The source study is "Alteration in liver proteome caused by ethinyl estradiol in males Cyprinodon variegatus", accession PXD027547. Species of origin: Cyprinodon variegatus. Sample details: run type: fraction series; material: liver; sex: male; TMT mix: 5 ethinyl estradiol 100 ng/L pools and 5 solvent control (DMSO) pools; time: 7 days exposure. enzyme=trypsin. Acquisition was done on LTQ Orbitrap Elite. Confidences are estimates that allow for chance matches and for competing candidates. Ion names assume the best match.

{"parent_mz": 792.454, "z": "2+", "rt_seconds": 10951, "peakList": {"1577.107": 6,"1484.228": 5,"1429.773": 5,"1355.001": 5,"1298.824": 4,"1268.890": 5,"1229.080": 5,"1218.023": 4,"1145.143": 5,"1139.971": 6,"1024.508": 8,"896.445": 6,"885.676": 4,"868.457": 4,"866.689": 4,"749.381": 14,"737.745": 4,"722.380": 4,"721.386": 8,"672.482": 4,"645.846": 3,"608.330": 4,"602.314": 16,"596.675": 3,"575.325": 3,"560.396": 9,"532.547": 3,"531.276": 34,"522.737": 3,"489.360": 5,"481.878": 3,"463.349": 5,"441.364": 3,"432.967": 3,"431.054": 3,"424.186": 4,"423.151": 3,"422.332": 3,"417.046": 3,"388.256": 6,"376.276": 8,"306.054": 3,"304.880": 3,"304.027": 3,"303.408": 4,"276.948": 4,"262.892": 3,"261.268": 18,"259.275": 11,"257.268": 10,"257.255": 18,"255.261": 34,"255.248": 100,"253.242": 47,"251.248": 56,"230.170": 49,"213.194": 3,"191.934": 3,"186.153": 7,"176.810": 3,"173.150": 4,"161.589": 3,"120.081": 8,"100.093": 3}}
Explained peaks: 376.276 (y1 +K(+229.16)); 489.360 (y2 +L); 560.396 (y3 +A); 531.276 (b2 +(+229.16)-WD); 602.314 (b3 +A); 749.381 (b4 +F); 896.445 (b5 +F); 1024.508 (b6 +Q); 388.256 (a1); 721.386 (a4); 868.457 (a5); 120.081 (F immonium); 230.170 (whole tag)
Rank 1: (+229.16)-WDAFFQALK(+229.16) - confident
Modifications: a TMT 6/10/11-plex tag on the N-terminus and a TMT 6/10/11-plex tag on K9 | Theoretical neutral mass: 1582.8913 Da | Intensity explained: 28% | Protein's organism: Cyprinodon variegatus | Order not fixed by the main ion series: W1-D2